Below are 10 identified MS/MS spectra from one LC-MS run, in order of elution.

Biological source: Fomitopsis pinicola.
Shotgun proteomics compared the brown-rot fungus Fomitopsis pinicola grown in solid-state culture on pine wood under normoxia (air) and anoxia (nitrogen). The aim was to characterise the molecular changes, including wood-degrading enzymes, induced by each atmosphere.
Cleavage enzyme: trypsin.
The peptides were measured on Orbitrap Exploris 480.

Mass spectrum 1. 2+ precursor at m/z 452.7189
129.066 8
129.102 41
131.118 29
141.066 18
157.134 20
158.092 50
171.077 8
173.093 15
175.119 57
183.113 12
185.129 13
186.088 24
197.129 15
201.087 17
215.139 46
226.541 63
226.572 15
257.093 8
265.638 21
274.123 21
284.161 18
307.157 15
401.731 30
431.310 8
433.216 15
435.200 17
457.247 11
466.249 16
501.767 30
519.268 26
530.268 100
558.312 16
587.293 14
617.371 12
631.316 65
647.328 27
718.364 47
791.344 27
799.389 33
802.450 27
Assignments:
m/z 175.119: y1 +R
m/z 433.216: y5
m/z 530.268: y6 +P
m/z 265.638: y6++
m/z 631.316: y7 +T
m/z 791.344: y8 +C(cam)
m/z 274.123: b2 +IC(cam)
m/z 158.092: y1-NH3
m/z 307.157: y7-H2O++
Best candidate: IC(cam)TPGSGGR [secure]
Precursor mass error: -0.0 ppm | Explained intensity: 35% | Cleavages seen: 5 of 8 | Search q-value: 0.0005 | Precursor neutral mass: 903.423 Da | Stretches of unproven order: G5-G8

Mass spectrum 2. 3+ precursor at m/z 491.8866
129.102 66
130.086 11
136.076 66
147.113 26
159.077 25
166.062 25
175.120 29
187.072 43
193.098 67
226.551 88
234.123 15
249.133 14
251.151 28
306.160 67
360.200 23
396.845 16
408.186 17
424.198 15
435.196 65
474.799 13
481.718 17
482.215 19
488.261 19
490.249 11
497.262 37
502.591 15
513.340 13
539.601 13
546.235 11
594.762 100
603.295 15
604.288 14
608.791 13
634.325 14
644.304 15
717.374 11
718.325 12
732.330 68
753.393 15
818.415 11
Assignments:
m/z 175.120: y1 +R
m/z 424.198: y6++
m/z 481.718: y7++ +D
m/z 546.235: y8++ +E
m/z 594.762: y9++ +P
m/z 396.845: y9+++
m/z 644.304: y10++ +V
m/z 187.072: b2 +DA
m/z 159.077: a2
m/z 482.215: y7++ isotope
Best candidate: DAVPEDEEERER [secure]
Precursor mass error: +0.0 ppm | Explained intensity: 25% | Cleavages seen: 6 of 11 | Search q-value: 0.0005 | Precursor neutral mass: 1472.638 Da | Stretches of unproven order: D1-A2, E7-E11

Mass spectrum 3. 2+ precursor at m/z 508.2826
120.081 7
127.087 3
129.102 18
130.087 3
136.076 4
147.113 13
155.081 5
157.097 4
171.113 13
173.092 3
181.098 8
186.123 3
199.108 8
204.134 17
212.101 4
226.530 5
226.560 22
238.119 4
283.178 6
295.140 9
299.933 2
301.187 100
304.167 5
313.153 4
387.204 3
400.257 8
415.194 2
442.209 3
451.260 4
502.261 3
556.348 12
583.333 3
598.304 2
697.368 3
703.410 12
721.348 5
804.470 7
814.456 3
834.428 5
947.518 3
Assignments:
m/z 147.113: y1 +K
m/z 204.134: y2 +G
m/z 301.187: y3 +P
m/z 400.257: y4 +V
m/z 556.348: y6 +GV
m/z 703.410: y7 +F
m/z 804.470: y8 +T
m/z 451.260: y9++ +P
m/z 212.101: b3 +GGP
m/z 313.153: b4 +T
m/z 129.102: y1-H2O
m/z 130.087: y1-NH3
m/z 186.123: y2-H2O
m/z 283.178: y3-H2O
m/z 295.140: b4-H2O
m/z 442.209: b5-H2O
m/z 598.304: b7-H2O
m/z 697.368: b8-H2O
m/z 127.087: internal GP-CO
m/z 155.081: internal GP
m/z 157.097: internal GV
m/z 171.113: internal PT-CO
m/z 181.098: internal PT-H2O
m/z 199.108: internal PT
m/z 304.167: internal FGV
m/z 120.081: immonium F
Best candidate: GGPTFGVVPGK [secure]
Precursor mass error: +0.8 ppm | Explained intensity: 81% | Cleavages seen: 8 of 10 | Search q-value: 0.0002 | Precursor neutral mass: 1014.551 Da | Stretches of unproven order: G6-V7

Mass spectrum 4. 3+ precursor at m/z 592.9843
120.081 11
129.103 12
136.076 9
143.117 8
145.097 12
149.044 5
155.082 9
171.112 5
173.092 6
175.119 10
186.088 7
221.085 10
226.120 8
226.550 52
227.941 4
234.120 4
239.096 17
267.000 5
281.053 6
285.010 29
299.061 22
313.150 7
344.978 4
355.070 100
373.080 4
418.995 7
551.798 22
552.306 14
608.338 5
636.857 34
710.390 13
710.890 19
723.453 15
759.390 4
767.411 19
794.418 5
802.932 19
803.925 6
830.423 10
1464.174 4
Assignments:
m/z 175.119: y1 +R
m/z 234.120: y3++ +YE
m/z 551.798: y9++
m/z 608.338: y10++ +L
m/z 636.857: y11++ +G
m/z 710.390: y12++ +F
m/z 767.411: y13++ +N
m/z 802.932: y14++ +A
m/z 173.092: b2 +AT
m/z 794.418: y14-NH3++
m/z 155.082: b2-H2O
m/z 226.120: b3-H2O
m/z 145.097: a2
m/z 120.081: immonium F
m/z 136.076: immonium Y
m/z 710.890: y12++ isotope
Best candidate: ATANFGLPATRPIYER [secure]
Precursor mass error: -0.4 ppm | Explained intensity: 37% | Cleavages seen: 8 of 15 | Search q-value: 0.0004 | Precursor neutral mass: 1775.931 Da | Stretches of unproven order: A1-T2, P8-I13, Y14-E15

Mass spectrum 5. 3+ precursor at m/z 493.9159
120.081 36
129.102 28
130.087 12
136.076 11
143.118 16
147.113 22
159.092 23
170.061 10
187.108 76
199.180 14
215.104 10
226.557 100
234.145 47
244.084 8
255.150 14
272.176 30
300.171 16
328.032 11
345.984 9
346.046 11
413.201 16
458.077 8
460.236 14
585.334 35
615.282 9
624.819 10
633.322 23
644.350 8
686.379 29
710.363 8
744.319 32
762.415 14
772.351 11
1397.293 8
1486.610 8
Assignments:
m/z 147.113: y1 +K
m/z 234.145: y2 +S
m/z 633.322: y10++
m/z 215.104: b2 +DV
m/z 615.282: b5 +ERD
m/z 744.319: b6 +E
m/z 129.102: y1-H2O
m/z 130.087: y1-NH3
m/z 624.819: y10-NH3++
m/z 187.108: a2
m/z 120.081: immonium F
Best candidate: DVERDEIEFLSK [probable]
Precursor mass error: +0.4 ppm | Explained intensity: 41% | Cleavages seen: 5 of 11 | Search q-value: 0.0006 | Precursor neutral mass: 1478.726 Da | Stretches of unproven order: D1-V2, E3-D5, I7-L10

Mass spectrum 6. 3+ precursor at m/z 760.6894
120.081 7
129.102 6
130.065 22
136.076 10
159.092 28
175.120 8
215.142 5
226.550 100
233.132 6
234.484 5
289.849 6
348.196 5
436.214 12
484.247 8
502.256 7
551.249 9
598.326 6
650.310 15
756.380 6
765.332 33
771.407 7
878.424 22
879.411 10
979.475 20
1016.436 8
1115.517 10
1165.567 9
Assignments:
m/z 175.120: y1 +R
m/z 436.214: y4 +SSS
m/z 551.249: y5 +D
m/z 650.310: y6 +V
m/z 765.332: y7 +D
m/z 878.424: y8 +I
m/z 979.475: y9 +T
m/z 1165.567: y10 +W
m/z 1016.436: b10
m/z 1115.517: b11 +V
m/z 215.142: internal TI
m/z 136.076: immonium Y
m/z 159.092: immonium W
Best candidate: LGTYDGHNGTVWTIDVDSSSR [probable]
Precursor mass error: +0.4 ppm | Explained intensity: 49% | Cleavages seen: 9 of 20 | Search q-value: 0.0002 | Precursor neutral mass: 2279.046 Da | Stretches of unproven order: L1-T10

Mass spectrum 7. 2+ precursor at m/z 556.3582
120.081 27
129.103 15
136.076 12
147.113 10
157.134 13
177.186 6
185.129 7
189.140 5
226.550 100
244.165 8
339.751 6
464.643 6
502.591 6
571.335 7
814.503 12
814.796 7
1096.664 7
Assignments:
m/z 147.113: y1 +K
m/z 244.165: y2 +P
m/z 814.503: y8
m/z 185.129: b2 +AL
m/z 129.103: y1-H2O
m/z 157.134: a2
Best candidate: ALISTGIVLPK [probable]
Precursor mass error: +0.5 ppm | Explained intensity: 25% | Cleavages seen: 4 of 10 | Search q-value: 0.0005 | Precursor neutral mass: 1110.702 Da | Stretches of unproven order: A1-L2, S4-L9

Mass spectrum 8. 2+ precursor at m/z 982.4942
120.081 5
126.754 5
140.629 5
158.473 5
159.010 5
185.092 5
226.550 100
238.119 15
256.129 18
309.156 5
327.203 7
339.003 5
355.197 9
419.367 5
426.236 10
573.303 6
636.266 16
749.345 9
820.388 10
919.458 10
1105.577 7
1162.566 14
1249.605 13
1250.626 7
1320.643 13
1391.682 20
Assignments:
m/z 636.266: y6
m/z 749.345: y7 +I
m/z 820.388: y8 +A
m/z 919.458: y9 +V
m/z 1162.566: y12 +GSV
m/z 1249.605: y13 +S
m/z 1320.643: y14 +A
m/z 1391.682: y15 +A
m/z 573.303: b6
m/z 238.119: internal APS-H2O
m/z 256.129: internal APS
m/z 355.197: internal PSAV
m/z 426.236: internal PSAVA
m/z 120.081: immonium F
Best candidate: FAPSAVAASGSVVAIGGEDMK [probable]
Precursor mass error: +0.9 ppm | Explained intensity: 51% | Cleavages seen: 8 of 20 | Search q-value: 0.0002 | Precursor neutral mass: 1962.974 Da | Stretches of unproven order: F1-V6, G10-V12, G16-K21

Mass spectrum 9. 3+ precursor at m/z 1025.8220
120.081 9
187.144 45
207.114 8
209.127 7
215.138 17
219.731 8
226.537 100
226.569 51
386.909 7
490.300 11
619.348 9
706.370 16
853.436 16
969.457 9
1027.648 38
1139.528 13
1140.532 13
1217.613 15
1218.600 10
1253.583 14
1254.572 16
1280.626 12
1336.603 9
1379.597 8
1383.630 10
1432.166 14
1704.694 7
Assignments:
m/z 490.300: y4
m/z 619.348: y5 +E
m/z 706.370: y6 +S
m/z 853.436: y7 +F
m/z 1139.528: y10 +GND
m/z 1253.583: y11 +N
m/z 215.138: b2 +TL
m/z 1217.613: b11
m/z 187.144: a2
m/z 120.081: immonium F
m/z 1140.532: y10 isotope
Best candidate: TLSSQQSTRVEIESFENGNDFSETLTR [probable]
Precursor mass error: +0.4 ppm | Explained intensity: 36% | Cleavages seen: 8 of 26 | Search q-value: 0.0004 | Precursor neutral mass: 3074.444 Da | Stretches of unproven order: T1-L2, S3-E11, I12-E16, G18-D20, T24-R27

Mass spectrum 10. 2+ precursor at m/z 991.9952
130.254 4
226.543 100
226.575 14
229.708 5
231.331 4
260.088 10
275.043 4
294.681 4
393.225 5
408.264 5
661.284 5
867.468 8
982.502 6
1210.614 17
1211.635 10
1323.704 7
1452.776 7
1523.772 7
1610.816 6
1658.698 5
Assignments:
m/z 393.225: y3 +AFR
m/z 867.468: y7
m/z 1210.614: y10 +TQN
m/z 1323.704: y11 +I
m/z 1523.772: y13 +AE
m/z 1610.816: y14 +S
m/z 260.088: b3 +SGD
Best candidate: SGDLSAEITQNPYTIAFR [probable]
Precursor mass error: +0.7 ppm | Explained intensity: 26% | Cleavages seen: 7 of 17 | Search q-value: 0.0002 | Precursor neutral mass: 1981.976 Da | Stretches of unproven order: S1-D3, A6-E7, T9-N11, P12-I15, A16-R18